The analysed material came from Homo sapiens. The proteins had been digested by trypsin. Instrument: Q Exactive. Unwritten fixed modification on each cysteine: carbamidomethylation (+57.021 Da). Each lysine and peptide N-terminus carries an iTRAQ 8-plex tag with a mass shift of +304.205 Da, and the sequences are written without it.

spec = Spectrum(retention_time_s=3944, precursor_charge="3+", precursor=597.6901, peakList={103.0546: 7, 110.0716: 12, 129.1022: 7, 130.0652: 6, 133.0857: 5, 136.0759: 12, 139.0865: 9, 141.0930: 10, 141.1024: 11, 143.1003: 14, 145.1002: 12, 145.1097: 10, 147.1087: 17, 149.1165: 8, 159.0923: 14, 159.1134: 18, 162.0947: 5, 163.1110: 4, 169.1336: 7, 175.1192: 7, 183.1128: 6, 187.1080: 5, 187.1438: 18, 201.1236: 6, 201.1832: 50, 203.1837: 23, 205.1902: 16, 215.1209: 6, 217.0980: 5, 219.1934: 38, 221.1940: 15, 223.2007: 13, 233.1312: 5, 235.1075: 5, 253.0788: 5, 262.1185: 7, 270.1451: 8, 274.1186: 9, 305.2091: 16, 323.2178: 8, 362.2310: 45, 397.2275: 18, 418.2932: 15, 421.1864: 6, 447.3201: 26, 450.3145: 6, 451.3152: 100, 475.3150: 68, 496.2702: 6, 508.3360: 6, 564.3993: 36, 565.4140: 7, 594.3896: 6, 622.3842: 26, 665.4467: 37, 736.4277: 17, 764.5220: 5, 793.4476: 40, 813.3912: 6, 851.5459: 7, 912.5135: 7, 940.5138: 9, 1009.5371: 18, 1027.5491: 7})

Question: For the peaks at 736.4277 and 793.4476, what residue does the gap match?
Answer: The spacing of 57.0199 matches glycine (G), whose residue mass is 57.0215.

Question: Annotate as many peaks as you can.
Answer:
internal SV-CO 159.1134
internal VT-H2O 183.1128
internal SV 187.1080
internal VT 201.1236
internal FS-H2O 217.0980
internal FS 235.1075
internal FN 262.1185
tag ion 305.2091
b1 362.2310
a2 447.3201
y1 451.3152
b2 475.3150
y2 564.3993
a3 594.3896
b3 622.3842
y3 665.4467
b4 736.4277
y4 764.5220
b5 793.4476
y5 851.5459
a6 912.5135
b6 940.5138
b7-H2O 1009.5371
b7 1027.5491

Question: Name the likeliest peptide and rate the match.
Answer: GIFNGFSVTLK
Posterior probability: 0.99

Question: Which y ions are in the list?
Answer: y1, y2, y3, y4 and y5.

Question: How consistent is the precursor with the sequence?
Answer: Referenced to the computed m/z of 597.6923, the error is -3.7 ppm.